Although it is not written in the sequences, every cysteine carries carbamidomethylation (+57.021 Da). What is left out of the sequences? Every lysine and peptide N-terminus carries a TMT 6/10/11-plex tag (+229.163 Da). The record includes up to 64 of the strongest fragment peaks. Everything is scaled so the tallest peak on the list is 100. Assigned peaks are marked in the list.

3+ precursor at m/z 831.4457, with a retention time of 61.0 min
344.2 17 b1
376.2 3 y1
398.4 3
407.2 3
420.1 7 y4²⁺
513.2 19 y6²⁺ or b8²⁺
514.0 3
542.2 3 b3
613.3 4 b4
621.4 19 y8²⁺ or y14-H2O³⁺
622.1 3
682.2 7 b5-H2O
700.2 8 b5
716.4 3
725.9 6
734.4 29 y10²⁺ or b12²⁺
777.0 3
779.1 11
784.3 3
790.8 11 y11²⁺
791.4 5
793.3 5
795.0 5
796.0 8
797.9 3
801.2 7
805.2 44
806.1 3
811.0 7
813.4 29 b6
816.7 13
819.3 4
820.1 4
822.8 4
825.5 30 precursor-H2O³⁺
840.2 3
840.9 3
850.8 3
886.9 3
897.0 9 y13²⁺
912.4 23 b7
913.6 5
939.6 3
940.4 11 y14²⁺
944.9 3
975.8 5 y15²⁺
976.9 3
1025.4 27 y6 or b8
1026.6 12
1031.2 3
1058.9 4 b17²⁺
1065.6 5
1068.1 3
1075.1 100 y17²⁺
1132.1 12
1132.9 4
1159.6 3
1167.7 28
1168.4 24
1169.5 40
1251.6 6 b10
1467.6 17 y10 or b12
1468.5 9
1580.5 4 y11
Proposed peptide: NPTASLVLPESEGEFCRK (99%)
Calculated mass: 2491.3147 Da
Explained intensity: 55%
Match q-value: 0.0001
Protein match: Protein CREG2 (Creg2, Q8BGC9)
Neutral mass: 2491.315 Da
Order not shown by the fragments: P2-T3, L8-E10, S11-E14, F15-R17

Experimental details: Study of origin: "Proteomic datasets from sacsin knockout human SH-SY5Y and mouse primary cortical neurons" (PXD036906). The sample was obtained from Mus musculus. Proteins were proteolysed with trypsin. MS2 fragmentation method: CID. Expect fragment mass errors of up to 0.5 m/z.